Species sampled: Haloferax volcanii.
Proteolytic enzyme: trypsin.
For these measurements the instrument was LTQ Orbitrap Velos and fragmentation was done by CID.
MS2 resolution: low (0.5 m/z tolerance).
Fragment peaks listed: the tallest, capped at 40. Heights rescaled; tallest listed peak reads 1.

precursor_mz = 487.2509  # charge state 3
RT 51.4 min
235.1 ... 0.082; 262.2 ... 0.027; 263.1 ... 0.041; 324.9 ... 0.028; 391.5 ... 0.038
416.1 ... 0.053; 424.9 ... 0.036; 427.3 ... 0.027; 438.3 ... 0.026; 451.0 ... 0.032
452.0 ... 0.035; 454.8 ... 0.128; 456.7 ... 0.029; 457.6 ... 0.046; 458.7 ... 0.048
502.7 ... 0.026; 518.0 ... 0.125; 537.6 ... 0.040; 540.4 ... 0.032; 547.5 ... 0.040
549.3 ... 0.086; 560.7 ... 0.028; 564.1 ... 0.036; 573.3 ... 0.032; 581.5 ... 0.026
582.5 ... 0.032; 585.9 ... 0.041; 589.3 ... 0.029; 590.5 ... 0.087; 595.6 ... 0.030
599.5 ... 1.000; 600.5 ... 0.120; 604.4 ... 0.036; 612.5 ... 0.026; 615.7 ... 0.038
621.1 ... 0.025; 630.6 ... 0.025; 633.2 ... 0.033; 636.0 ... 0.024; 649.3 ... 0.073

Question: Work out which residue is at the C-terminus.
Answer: Arginine, written R.

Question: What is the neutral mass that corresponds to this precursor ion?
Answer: It is 1458.731 Da, since (m/z − 1.00728) × 3 gives that value.

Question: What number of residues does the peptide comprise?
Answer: Its length is 12 residues.

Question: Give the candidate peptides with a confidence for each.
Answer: YVYSVSKELESR
Match confidence: 99%

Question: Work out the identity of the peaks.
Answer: 235.1 a2; 262.2 y2; 263.1 b2; 518.0 y9 2+; 590.5 y10-H2O 2+; 599.5 y10 2+; 633.2 y5

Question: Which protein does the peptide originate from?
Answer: TrmB family transcriptional regulator (JK351_18110, A0A8T5CD67), residues 54 to 65 (other genes whose proteins hold it: 1).

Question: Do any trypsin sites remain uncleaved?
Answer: 1 left uncut: after K7.

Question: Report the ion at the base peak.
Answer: mz=599.5; ion=y10 2+; description=the last 10 residues (YSVSKELESR), charge 2+